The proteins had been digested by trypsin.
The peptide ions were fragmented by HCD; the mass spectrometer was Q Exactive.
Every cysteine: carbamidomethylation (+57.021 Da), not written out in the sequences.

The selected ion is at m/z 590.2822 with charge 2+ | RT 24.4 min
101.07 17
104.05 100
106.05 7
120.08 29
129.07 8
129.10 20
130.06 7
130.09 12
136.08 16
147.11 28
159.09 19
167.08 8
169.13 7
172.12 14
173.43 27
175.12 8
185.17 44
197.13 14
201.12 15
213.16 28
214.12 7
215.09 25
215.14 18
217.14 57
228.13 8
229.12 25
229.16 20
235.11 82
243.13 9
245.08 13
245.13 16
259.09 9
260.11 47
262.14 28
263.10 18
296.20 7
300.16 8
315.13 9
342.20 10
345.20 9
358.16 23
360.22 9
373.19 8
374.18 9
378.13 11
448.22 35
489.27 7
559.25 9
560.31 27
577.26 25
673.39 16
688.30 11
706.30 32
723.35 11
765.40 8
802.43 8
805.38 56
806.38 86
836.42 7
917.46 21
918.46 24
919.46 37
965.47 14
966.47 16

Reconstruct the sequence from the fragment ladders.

Converting the precursor at m/z 590.2822 (2+) to neutral mass gives 1178.550 Da.

y ladder as read from the C-terminus, with water plus a proton (19.018) as the base:
y1 147.11: +128.09 = K
y3 360.22: +213.11 = a gap that may be G + R, or N + V (this step gives no order)
y4 489.27: +129.05 = E
y5 560.31: +71.04 = A
y6 673.39: +113.08 = L/I
y7 802.43: +129.04 = E
y8 917.46: +115.03 = D
From the end of the y ladder to the whole peptide (MH+): 262.10 = a gap that may be D + F, or M + M (this step gives no order)

b series from the N-terminal end, starting value H+ (1.007):
b2 263.10: +262.09 = a gap that may be D + F, or M + M (this step gives no order)
b3 378.13: +115.03 = D

From these steps alone: <262.09>DELAE<213.11>K. Each L may be isoleucine.

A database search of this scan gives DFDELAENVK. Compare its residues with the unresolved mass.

The gap of 262.09 is DF, calculated 262.095.
The gap of 213.11 is NV, calculated 213.111.
Peptide mass: 1178.546 Da (calculated).

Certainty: confident, 99%
Matched peaks: {"F immonium": 120.08, "y1-H2O": 129.10, "y1-NH3": 130.09, "y1": 147.11, "y2-NH3": 229.16, "a2": 235.11, "b2": 263.10, "int(AEN)": 315.13, "int(DEL)": 358.16, "y3": 360.22, "b3": 378.13, "y4": 489.27, "y5": 560.31, "y6": 673.39, "y7": 802.43, "y8": 917.46, "y8 isotope": 918.46}